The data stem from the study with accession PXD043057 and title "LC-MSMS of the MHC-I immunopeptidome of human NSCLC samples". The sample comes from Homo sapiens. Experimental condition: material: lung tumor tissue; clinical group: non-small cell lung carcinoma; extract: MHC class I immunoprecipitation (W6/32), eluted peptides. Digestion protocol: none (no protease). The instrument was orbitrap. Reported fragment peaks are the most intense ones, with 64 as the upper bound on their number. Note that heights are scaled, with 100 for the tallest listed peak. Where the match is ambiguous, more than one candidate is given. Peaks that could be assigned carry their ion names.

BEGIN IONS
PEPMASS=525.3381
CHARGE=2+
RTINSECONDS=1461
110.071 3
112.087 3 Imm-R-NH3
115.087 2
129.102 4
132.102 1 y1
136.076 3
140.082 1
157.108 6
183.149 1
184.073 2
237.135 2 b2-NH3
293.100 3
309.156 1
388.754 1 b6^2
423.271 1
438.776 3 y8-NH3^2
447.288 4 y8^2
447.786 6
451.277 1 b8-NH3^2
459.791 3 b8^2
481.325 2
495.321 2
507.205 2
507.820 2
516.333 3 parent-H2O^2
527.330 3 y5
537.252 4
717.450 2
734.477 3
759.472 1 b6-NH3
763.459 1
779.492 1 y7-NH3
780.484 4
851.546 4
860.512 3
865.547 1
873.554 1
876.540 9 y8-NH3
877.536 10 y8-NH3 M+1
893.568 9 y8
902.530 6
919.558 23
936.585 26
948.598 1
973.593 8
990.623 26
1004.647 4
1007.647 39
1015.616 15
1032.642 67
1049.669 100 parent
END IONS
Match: RPLRPRAAL
How sure: 90%
Other candidates: none in contention
Modified residues: none
Error: -0.1 ppm
Backbone bonds with an ion: 4 of 8
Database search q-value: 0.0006
Source protein: Alpha-L-iduronidase (IDUA, P35475)
Location: 2-10
Species: Homo sapiens
Precursor neutral mass: 1048.662 Da
Order not fixed by the main ion series: P2-R4, P5-R6